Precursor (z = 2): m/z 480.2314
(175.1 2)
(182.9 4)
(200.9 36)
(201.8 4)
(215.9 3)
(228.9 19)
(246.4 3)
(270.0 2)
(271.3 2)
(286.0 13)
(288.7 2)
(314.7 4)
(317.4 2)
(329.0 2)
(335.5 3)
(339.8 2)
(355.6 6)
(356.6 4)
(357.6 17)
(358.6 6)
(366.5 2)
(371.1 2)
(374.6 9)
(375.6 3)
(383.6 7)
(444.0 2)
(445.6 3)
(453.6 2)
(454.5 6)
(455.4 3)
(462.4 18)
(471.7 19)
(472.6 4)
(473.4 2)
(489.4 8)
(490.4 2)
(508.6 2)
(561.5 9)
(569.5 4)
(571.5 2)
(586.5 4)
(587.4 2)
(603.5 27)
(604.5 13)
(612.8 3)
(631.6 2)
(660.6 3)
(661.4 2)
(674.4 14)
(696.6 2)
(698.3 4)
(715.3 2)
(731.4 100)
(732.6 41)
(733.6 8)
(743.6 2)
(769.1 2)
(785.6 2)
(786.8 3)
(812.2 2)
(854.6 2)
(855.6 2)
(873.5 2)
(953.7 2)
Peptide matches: {"DLGANDGAAR": "99%"}
Mods: none
Formula: C37H62N14O16
Precursor error: +1.5 ppm
Intensity explained: 65%
Cleavages seen: 7 of 9
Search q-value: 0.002
Observed mass: 958.448 Da
Peak labels: 175.1 y1 +R | 246.4 y2 +A | 374.6 y4 +GA | 489.4 y5 +D | 603.5 y6 +N | 674.4 y7 +A | 731.4 y8 +G | 286.0 b3 +DLG | 785.6 b9 | 454.5 b5-NH3 | 569.5 b6-NH3 | 200.9 a2 | 357.6 b4 or y8-H2O++ | 471.7 p-H2O++ | 375.6 y4 M+1 | 490.4 y5 M+1 | 604.5 y6 M+1 | 732.6 y8 M+1

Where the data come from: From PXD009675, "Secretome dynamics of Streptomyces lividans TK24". Species sampled: Streptomyces lividans TK24. Sample conditions: strain: TK24; material: culture supernatant (secretome); medium: minimal medium; time: late-log exponential phase; method: in-solution digestion. Proteolysis was carried out with trypsin. Peptide fragmentation: CID. Fragment m/z values are accurate only to about 0.5.